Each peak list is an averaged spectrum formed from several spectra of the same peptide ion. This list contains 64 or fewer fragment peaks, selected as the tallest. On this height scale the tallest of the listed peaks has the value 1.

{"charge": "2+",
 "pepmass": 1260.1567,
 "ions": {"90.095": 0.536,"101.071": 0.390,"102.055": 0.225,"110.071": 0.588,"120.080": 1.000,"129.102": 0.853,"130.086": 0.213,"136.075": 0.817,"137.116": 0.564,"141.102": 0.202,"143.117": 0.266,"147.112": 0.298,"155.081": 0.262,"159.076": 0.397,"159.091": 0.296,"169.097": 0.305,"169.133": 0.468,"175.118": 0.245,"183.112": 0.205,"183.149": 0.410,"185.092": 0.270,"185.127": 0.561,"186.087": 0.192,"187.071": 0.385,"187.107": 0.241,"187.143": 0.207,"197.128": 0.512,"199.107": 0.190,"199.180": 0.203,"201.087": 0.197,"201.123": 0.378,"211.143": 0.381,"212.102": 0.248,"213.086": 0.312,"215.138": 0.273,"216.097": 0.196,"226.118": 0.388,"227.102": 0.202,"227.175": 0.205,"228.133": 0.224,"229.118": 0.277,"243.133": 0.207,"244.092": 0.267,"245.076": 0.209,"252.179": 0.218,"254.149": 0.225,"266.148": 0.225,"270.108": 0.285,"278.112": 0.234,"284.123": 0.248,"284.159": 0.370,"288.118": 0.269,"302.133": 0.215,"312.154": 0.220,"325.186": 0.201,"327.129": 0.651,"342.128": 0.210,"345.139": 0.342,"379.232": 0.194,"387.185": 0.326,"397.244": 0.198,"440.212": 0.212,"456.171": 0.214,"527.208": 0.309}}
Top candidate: DATGIDPVSLIAFDKVVM(carb)TADAVK
Confidence: weak
Fragment ions: 120.080: imm(F), 129.102: y1-H2O, 130.086: y1-NH3, 147.112: y1, 159.076: a2, 187.071: b2, 270.108: b3-H2O, 288.118: b3, 327.129: b4-H2O, 345.139: b4, 440.212: b5-H2O

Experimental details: The sample was prepared from Escherichia coli. Fragmentation method: HCD.